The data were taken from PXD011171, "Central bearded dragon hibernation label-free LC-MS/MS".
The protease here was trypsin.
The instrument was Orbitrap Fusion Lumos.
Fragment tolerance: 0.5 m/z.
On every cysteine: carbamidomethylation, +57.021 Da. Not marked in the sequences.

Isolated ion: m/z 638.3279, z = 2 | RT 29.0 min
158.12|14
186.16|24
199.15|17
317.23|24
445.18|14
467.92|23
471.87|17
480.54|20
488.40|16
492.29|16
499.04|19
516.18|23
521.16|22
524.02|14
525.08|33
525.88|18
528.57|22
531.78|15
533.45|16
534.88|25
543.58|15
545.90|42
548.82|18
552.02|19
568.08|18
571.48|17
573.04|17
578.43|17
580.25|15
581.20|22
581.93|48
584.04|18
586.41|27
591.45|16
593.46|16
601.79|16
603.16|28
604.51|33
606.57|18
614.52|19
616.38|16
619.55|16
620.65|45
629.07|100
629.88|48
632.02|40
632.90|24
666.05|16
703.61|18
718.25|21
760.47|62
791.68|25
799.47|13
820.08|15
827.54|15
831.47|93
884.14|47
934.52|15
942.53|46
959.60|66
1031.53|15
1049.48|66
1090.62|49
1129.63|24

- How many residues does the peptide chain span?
  12 residues long.

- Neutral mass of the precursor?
  1274.641 Da, the result of (m/z minus 1.00728) times 2.

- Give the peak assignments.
  604.51 = y5, 703.61 = y6, 760.47 = y7, 831.47 = y8, 959.60 = y9, 480.54 = y9++, 1090.62 = y10, 545.90 = y10++, 186.16 = b2, 317.23 = b3, 445.18 = b4, 516.18 = b5, 1129.63 = b11, 586.41 = y5-H2O, 942.53 = y9-NH3, 158.12 = a2, 629.07 = precursor-H2O++

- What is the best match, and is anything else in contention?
  NAMQAGVNNTKK, probability 0.99

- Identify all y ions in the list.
  y5, y6, y7, y8, y9 and y10.

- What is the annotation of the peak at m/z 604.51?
  m/z 604.51 is y5: the last 5 residues (NNTKK), charge 1+.